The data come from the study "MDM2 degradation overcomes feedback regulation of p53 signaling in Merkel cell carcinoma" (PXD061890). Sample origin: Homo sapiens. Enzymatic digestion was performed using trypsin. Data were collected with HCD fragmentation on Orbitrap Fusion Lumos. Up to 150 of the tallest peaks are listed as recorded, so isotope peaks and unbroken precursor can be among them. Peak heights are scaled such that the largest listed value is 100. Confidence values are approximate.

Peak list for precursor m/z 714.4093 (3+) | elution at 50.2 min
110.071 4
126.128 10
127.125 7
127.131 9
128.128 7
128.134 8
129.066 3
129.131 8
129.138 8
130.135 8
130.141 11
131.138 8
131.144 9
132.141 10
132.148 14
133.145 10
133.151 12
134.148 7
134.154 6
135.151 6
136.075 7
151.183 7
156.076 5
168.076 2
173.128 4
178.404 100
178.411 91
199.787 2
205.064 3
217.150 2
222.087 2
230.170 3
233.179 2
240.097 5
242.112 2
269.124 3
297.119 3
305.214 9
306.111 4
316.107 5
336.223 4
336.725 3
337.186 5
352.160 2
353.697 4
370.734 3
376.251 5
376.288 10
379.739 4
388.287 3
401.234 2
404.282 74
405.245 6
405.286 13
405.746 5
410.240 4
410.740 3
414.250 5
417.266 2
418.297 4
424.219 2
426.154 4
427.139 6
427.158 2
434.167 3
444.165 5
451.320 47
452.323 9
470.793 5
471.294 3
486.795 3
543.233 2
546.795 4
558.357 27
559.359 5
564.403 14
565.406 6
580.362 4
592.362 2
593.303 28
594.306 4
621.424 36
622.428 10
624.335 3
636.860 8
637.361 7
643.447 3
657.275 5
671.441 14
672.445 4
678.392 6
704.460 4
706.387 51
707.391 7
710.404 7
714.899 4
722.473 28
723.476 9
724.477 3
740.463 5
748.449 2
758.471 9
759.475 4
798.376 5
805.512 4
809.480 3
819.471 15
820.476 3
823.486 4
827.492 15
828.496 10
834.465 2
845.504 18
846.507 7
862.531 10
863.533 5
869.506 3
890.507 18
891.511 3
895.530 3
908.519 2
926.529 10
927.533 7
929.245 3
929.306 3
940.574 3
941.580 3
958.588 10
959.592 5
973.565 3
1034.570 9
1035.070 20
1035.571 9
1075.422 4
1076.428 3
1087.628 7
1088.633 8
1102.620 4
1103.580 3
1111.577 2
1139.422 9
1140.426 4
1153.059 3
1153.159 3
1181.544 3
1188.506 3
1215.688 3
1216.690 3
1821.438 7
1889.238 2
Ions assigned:
y1: 451.320
y2: 564.403
y3: 621.424
y4: 722.473
y5: 869.506
y6: 926.529
b1: 404.282
b3: 558.357
b4: 671.441
b5: 758.471
b6: 845.504
b7: 958.588
b8: 1087.628
b9: 1215.688
y4-H2O: 704.460
y5-CH4SO: 805.512
y6-CH4SO: 862.531
y6-H2O: 908.519
b5-H2O: 740.463
b6-H2O: 827.492
b7-H2O: 940.574
a1: 376.288
a4: 643.447
internal-GM[+15.9949]T: 306.111
internal-QGM[+15.9949]T: 434.167
tag ion: 305.214
reporter ion: 126.128
reporter ion: 127.125
reporter ion: 127.131
reporter ion: 128.128
reporter ion: 128.134
reporter ion: 129.131
reporter ion: 129.138
reporter ion: 130.135
reporter ion: 130.141
reporter ion: 131.138
reporter ion: 131.144
reporter ion: 132.141
reporter ion: 132.148
reporter ion: 133.145
reporter ion: 133.151
reporter ion: 134.148
reporter ion: 134.154
reporter ion: 135.151
b1 iso1: 405.286
y1 iso1: 452.323
b3 iso1: 559.359
y2 iso1: 565.406
y3 iso1: 622.428
b4 iso1: 672.445
y4 iso1: 723.476
y4 iso2: 724.477
b5 iso1: 759.475
b6-H2O iso1: 828.496
b6 iso1: 846.507
y6-CH4SO iso1: 863.533
y6 iso1: 927.533
b7-H2O iso1: 941.580
b7 iso1: 959.592
b8 iso1: 1088.633
b9 iso1: 1216.690
Best candidate: [+304.2071]-VPGISSIEQGM[+15.9949]TGLK[+304.2071] (very strong)
Mods: a TMTpro tag on the N-terminus, oxidation on M11 and a TMTpro tag on K15
Molecular formula: C81[13C]14H163N19[15N]4O29S
Precursor error: +0.1 ppm
Explained intensity: 50%
Backbone bonds with an ion: 13 of 14
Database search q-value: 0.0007
Neutral mass: 2140.206 Da
Order not fixed by the main ion series: P2-G3